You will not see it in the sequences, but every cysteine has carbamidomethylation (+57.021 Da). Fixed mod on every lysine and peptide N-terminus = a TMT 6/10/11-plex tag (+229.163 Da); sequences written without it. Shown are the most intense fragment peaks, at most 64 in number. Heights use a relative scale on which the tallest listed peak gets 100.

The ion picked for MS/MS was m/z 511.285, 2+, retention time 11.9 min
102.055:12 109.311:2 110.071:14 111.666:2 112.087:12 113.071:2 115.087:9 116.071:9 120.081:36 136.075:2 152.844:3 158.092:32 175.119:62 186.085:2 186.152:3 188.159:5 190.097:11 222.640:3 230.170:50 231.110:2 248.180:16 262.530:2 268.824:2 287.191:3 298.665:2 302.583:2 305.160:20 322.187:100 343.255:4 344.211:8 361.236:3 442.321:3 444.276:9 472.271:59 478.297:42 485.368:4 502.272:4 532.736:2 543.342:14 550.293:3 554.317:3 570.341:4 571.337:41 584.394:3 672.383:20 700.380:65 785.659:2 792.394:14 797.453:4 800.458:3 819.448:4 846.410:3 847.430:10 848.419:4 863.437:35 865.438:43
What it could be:
1) GGQVEFR (prob. 99%)
Mods: only the fixed ones
Chemical formula: C42[13C]4H73N12[15N]O13
Cleavages seen: 6 of 6
Observed mass: 1020.555 Da
Explained peaks:
175.119,y1+
322.187,y2+
550.293,y4+
287.191,b1+
344.211,b2+
472.271,b3+
571.337,b4+
700.380,b5+
158.092,y1-NH3+
305.160,y2-NH3+
554.317,b4-NH3+
444.276,a3+
543.342,a4+
672.383,a5+
186.085,GQ internal
102.055,E immonium
112.087,R-NH3 immonium
120.081,F immonium
230.170,whole tag

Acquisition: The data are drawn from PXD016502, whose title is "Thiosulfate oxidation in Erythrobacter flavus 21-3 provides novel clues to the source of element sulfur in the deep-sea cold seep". The sample comes from Qipengyuania flava. Experimental condition: strain: 21-3; genome: CP032228; material: cells; genotype: wild type; medium: 2216E marine broth in artificial seawater. The proteins underwent trypsin digestion. Instrument: Q Exactive Plus; fragmentation: HCD.